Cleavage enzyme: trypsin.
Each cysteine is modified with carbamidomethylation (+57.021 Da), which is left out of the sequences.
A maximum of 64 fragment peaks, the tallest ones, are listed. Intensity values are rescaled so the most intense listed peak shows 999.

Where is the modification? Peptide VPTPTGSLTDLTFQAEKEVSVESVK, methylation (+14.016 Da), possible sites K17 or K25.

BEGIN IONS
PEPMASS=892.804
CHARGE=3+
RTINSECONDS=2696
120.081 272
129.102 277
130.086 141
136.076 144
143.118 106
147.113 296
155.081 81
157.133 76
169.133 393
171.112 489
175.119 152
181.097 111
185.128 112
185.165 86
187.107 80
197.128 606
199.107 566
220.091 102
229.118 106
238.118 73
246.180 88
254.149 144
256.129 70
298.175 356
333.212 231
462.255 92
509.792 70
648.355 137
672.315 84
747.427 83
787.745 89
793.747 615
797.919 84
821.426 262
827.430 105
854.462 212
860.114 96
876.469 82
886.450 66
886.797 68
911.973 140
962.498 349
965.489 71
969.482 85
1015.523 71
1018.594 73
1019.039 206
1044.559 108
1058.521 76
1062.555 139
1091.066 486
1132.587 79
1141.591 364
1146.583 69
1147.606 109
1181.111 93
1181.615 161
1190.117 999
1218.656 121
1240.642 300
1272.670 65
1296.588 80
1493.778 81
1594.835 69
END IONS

Result: site K17, VPTPTGSLTDLTFQAEK(+14.02)EVSVESVK. When tested against y1 at 147.113, y3 at 333.212 and y6 at 648.355, the placement at K17 holds and the placement at K25 does not.

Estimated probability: 0.85
What each peak is: y1 147.113, y2 246.180, y3 333.212, y4 462.255, y6 648.355, y7 747.427, y8 876.469, y9^2+ 509.792, y11 1218.656, y13 1493.778, y14 1594.835, y14^2+ 797.919, y16^2+ 911.973, y17^2+ 962.498, y18^2+ 1019.039, y19^2+ 1062.555, y20^2+ 1091.066, y21^2+ 1141.591, y22^2+ 1190.117, y22^3+ 793.747, y23^2+ 1240.642, y23^3+ 827.430, b2 197.128, b3 298.175, b9 854.462, b10 969.482, b18^2+ 965.489, y1-H2O 129.102, y1-NH3 130.086, y21-H2O^2+ 1132.587, y22-H2O^2+ 1181.111, a2 169.133, precursor-H2O^3+ 886.797, internal PT-CO 171.112, internal PT-H2O 181.097, internal VS 187.107, internal PT 199.107, internal DL 229.118, internal PTG-H2O 238.118, internal PTG 256.129, immonium F 120.081, y22-H2O^2+ iso1 1181.615